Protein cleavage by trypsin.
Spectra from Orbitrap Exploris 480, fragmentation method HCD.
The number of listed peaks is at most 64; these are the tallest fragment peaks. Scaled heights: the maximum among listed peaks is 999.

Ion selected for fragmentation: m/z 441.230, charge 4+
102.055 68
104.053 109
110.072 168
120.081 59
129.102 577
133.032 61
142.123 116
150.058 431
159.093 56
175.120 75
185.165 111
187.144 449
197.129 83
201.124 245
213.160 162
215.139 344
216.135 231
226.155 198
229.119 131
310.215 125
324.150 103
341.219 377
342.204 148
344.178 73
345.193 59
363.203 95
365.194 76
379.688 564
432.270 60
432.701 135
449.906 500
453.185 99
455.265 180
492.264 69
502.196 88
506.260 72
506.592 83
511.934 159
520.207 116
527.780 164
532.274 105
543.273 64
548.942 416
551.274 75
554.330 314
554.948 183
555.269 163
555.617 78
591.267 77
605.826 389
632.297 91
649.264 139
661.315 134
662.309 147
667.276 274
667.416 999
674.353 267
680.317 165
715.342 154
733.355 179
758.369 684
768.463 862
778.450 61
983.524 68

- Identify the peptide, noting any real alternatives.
  VEWHGVAPKPEEVER (prob. 99%)

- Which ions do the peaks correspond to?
  * 175.12 = y1
* 532.27 = y4
* 661.32 = y5
* 758.37 = y6
* 379.69 = y6(2+)
* 983.52 = y8
* 492.26 = y8(2+)
* 527.78 = y9(2+)
* 605.83 = y11(2+)
* 674.35 = y12(2+)
* 449.91 = y12(3+)
* 511.93 = y13(3+)
* 554.95 = y14(3+)
* 229.12 = b2
* 591.27 = b5-H2O
* 201.12 = a2
* 365.19 = int(HGVA)
* 102.06 = E immonium
* 110.07 = H immonium
* 159.09 = W immonium

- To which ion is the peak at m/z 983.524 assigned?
  The m/z 983.524 peak is y8, meaning the last 8 residues (PKPEEVER), charge 1+.

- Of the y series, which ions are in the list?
  y1, y4, y5, y6, y8, y9, y11, y12, y13 and y14.

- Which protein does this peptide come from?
  Transketolase (SAMN02745218_00072, A0A1M4SBM5, Desulfofundulus australicus), residues 252 to 266.

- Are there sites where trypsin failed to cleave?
  Zero missed sites.